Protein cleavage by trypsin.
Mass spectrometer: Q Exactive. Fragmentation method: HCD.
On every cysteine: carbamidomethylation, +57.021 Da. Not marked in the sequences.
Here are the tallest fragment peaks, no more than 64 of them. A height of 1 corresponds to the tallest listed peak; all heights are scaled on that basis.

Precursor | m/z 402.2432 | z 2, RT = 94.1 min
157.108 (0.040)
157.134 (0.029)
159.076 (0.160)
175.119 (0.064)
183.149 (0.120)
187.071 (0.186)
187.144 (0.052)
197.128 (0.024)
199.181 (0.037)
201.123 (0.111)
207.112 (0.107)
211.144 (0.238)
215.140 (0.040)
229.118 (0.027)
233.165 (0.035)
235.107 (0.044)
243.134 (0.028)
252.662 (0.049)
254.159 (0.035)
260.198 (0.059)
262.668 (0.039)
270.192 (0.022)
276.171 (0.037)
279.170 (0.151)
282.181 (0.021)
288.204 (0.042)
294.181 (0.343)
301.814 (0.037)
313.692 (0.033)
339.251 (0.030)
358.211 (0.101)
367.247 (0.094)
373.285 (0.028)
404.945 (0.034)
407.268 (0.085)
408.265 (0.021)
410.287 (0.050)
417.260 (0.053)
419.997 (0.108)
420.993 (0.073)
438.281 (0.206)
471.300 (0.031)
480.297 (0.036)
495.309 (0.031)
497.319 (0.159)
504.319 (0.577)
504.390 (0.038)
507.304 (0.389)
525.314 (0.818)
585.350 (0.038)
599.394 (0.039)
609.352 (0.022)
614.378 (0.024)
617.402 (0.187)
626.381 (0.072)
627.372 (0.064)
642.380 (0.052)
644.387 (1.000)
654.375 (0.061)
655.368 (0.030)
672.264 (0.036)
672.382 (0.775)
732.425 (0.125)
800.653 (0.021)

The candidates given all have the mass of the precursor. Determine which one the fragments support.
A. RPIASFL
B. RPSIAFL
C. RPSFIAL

Answer A: RPIASFL. Matched b and y fragment ions: 6 for A, 4 for B and 2 for C.

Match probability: 0.98
What each peak is:
  644.387 a6
  525.314 b5
  672.382 b6
  507.304 b5-H2O
  438.281 b4
  497.319 a5
  279.170 y2
  367.247 b3
  654.375 b6-H2O
  410.287 a4
  254.159 b2
  339.251 a3
  282.181 int(PIA)